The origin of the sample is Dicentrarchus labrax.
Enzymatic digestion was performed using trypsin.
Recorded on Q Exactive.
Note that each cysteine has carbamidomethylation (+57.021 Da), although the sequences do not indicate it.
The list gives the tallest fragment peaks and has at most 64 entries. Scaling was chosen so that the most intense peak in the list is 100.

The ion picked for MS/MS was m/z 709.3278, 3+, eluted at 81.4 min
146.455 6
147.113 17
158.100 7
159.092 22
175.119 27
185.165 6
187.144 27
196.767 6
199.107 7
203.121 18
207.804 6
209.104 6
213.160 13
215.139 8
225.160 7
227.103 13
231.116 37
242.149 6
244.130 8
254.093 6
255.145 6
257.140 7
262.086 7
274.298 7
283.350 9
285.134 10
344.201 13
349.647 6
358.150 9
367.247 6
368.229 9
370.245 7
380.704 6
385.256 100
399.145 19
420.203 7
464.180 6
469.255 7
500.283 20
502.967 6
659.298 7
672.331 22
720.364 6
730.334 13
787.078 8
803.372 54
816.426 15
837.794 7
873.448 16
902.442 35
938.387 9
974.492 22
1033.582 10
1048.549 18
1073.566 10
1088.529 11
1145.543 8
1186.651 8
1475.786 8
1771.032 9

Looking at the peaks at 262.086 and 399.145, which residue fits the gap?
It works out to 137.059, which fits histidine (H) (residue mass 137.059).

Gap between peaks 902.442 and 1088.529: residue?
The match is tryptophan (W): gap 186.087, residue mass 186.079.

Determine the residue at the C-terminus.
Arginine, symbol R.

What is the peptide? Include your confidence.
TCHFLAHNGWVMGDDPLR
Confidence in the match: firm, 99%

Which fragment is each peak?
175.119 -> y1, 385.256 -> y3, 500.283 -> y4, 672.331 -> y6, 803.372 -> y7, 902.442 -> y8, 1088.529 -> y9, 1145.543 -> y10, 262.086 -> b2, 399.145 -> b3, 659.298 -> b5, 730.334 -> b6, 367.247 -> y3-H2O, 368.229 -> y3-NH3, 203.121 -> int VM-CO, 209.104 -> int AH, 231.116 -> int VM, 257.140 -> int HF-CO, 285.134 -> int HF, 358.150 -> int NGW, 469.255 -> int HFLA, 159.092 -> Imm-W

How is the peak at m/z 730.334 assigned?
m/z 730.334 is assigned as b6, that is, the first 6 residues (TCHFLA), charge 1+.

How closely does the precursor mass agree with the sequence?
m/z (calc) = 709.3280; error = -0.3 ppm.

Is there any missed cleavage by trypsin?
Missed cleavages: none.

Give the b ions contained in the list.
b2, b3, b5 and b6.